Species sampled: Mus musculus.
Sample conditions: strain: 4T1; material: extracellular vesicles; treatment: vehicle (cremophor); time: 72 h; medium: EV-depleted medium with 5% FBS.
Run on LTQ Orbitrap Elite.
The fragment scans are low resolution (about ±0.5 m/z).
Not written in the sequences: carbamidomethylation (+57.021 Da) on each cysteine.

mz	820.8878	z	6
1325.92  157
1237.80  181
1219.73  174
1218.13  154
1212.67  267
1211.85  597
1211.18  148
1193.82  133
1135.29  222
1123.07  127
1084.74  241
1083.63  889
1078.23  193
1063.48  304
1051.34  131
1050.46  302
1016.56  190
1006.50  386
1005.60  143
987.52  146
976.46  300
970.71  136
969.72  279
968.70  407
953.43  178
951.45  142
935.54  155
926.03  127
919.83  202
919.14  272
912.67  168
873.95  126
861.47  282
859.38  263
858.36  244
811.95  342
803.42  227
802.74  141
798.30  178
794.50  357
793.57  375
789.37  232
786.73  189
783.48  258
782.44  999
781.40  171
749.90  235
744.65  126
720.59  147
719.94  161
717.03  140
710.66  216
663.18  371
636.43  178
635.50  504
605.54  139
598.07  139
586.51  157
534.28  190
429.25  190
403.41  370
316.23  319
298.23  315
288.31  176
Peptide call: no peptide assigned
Neutral mass: 4919.283 Da